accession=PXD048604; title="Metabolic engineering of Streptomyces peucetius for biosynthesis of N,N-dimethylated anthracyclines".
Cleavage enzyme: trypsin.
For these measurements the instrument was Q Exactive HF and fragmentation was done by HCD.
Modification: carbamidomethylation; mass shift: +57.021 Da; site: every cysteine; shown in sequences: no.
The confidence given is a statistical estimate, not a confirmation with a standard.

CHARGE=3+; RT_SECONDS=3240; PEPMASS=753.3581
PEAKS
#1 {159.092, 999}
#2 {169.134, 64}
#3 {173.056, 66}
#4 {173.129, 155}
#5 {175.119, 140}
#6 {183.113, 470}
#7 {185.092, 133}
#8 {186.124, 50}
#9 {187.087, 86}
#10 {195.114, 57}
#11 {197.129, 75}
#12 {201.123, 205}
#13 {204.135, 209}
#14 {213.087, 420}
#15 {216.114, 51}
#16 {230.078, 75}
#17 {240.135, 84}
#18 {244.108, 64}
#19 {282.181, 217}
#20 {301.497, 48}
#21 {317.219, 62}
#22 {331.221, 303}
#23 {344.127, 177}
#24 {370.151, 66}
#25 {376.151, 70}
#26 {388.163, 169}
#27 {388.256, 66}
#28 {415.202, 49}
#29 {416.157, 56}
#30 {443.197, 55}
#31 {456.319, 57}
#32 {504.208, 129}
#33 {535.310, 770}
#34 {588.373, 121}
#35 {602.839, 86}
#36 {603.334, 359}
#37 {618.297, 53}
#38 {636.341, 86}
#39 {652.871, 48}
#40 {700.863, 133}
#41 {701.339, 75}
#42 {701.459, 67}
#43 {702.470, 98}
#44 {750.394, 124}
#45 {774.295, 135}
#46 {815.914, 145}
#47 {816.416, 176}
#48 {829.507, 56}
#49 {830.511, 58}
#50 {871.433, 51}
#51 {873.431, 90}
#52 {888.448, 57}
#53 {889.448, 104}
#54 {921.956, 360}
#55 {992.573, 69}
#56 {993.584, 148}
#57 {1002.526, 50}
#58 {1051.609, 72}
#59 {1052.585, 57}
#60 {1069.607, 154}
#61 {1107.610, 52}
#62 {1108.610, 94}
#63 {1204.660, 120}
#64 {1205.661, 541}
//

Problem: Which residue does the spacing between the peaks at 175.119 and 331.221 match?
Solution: Gap 156.102: arginine (R), residue mass 156.101.

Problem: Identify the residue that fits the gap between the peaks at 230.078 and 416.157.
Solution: Gap 186.079: tryptophan (W), residue mass 186.079.

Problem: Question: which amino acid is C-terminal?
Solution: It is arginine (R).

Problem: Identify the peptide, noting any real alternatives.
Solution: DGGWPDMVESDPATAALVDRR
Match probability: 0.99

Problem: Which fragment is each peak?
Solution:
175.119: y1+
331.221: y2+
1069.607: y10+
535.310: y10++
636.341: y12++
700.863: y13++
750.394: y14++
815.914: y15++
873.431: y16++
921.956: y17++
173.056: b2+
230.078: b3+
416.157: b4+
1051.609: y10-H2O+
1052.585: y10-NH3+
388.163: a4+
344.127: int(PDM)
443.197: int(PDMV)
159.092: immonium W
816.416: y15++ iso1
Another precursor seems to contribute: VTVPDYQLSLAIGK, 2+, precursor 752.43. Ions: b2+ 201.123, y2+ 204.135, y3+ 317.219, y4+ 388.256, y6+ 588.373, y7+ 701.459, y9+ 992.573, y10+ 1107.610, y11+ 1204.660